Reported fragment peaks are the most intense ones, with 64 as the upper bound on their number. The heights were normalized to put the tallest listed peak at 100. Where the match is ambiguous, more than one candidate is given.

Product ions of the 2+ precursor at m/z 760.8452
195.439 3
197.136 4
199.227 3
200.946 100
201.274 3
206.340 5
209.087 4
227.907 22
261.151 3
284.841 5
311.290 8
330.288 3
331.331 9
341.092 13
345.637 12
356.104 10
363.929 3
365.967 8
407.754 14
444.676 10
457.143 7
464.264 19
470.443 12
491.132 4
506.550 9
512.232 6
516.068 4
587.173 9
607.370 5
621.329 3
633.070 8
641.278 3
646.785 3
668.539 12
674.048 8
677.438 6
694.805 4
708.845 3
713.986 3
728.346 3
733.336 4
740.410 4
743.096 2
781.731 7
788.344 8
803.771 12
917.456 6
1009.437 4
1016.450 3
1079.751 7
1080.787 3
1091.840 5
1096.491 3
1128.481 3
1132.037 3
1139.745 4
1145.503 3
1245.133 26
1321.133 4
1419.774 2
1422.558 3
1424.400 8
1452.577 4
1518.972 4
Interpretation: DIFEEVFQ(deam)SDYK, 65%
Interpreted peaks: y4 (512.232); y5 (641.278); y10++ (646.785); y11-NH3++ (694.805); b6 (733.336); y6 (788.344); b8 (1009.437); y8 (1016.450); b9 (1096.491); y9-NH3 (1128.481); y9 (1145.503)

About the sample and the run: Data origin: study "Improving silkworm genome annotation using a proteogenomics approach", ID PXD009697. Organism: Bombyx mori. The protein sample was treated with trypsin for digestion. Acquisition was done on LTQ Orbitrap.